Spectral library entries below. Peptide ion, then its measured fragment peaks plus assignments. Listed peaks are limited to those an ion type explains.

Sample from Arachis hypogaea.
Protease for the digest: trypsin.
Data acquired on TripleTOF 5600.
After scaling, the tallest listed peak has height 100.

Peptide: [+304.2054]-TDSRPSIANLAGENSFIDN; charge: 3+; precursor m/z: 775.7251
680.383[100] (b10 2+)
1799.925[93] (b15-H2O)
1965.002[80] (b16)
521.281[74] (b2)
623.835[70] (b9 2+)
1730.893[66] (b14)
1487.822[65] (b12)
133.060[59] (y1)
248.084[53] (y2)
1430.808[49] (b11)
808.939[49] (b13 2+)
974.488[45] (b16-NH3 2+)
231.060[43] (y2-NH3)
1030.538[30] (b17-H2O 2+)
Assignment confidence: confident

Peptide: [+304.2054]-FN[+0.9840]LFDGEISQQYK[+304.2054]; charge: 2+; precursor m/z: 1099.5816
2198.145[100] (prec)
567.306[13] (b2)
452.280[7] (b1)
942.503[5] (b5)
1256.688[4] (y8)
1090.565[4] (prec-H2O 2+)
680.384[4] (b3)
451.323[2] (y1)
742.431[2] (y3)
614.378[2] (y2)
827.454[2] (b4)
424.283[2] (a1)
957.525[2] (y5)
1241.638[2] (b8)
Assignment confidence: confident

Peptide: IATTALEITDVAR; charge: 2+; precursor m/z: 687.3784
916.505[100] (y8)
803.428[33] (y7)
987.543[32] (y9)
185.128[29] (b2)
175.116[25] (y1)
561.306[25] (y5)
345.227[24] (y3)
1088.601[21] (y10)
674.391[20] (y6)
460.252[18] (y4)
571.334[14] (b6)
Assignment confidence: confident